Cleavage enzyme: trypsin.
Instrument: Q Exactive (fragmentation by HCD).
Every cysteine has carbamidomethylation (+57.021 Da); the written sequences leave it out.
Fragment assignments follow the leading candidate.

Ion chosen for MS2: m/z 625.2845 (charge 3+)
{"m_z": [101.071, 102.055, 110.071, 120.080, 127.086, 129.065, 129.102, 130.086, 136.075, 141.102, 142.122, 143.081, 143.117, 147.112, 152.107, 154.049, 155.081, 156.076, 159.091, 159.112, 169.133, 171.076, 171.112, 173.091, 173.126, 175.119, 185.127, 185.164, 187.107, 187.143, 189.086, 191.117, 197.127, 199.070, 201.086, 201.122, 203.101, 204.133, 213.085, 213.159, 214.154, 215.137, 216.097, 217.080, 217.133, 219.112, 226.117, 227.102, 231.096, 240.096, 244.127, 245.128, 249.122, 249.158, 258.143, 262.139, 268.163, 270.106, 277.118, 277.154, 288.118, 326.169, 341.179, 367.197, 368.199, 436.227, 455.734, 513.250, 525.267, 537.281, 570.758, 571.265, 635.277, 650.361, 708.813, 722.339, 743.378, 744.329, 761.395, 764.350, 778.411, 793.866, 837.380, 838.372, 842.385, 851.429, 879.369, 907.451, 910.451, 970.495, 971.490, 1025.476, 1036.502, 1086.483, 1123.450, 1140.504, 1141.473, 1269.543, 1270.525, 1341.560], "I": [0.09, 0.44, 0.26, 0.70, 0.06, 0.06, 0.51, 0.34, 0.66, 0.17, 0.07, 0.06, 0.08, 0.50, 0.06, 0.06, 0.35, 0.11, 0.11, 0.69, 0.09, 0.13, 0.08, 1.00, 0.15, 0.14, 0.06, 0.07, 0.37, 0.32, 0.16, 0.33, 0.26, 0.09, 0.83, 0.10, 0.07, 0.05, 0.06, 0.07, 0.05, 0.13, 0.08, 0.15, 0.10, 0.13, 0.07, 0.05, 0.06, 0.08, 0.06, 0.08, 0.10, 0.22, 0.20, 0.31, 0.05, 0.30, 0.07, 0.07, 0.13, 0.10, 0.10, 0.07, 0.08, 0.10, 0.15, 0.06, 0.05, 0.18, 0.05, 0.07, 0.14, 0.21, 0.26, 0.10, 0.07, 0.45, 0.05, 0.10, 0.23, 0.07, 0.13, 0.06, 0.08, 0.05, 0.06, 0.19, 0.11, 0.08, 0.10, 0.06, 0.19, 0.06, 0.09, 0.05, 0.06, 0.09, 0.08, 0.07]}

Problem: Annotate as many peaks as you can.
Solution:
y1 +K 147.112
y2 +D 262.139
y7 910.451
y7(2+) 455.734
y8 +D 1025.476
y8(2+) 513.250
y9 +D 1140.504
y9(2+) 570.758
y10 +E 1269.543
y10(2+) 635.277
y11(2+) +F 708.813
y12(2+) +A 744.329
y13(2+) +V 793.866
y14(2+) +S 837.380
b2 +AE 201.086
b3 +S 288.118
y1-18 129.102
y1-17 130.086
y2-18 244.127
b3-18 270.106
a2 173.091
internal SVA 258.143
imm. E 102.055
imm. F 120.080
imm. Y 136.075
y9(2+) isotope 571.265

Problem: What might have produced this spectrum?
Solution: AESVAFEDDYRESLDK
Certainty: 0.99
Also possible: nothing close

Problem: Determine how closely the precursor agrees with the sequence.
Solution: Calculated m/z: 625.2865; error: -3.2 ppm.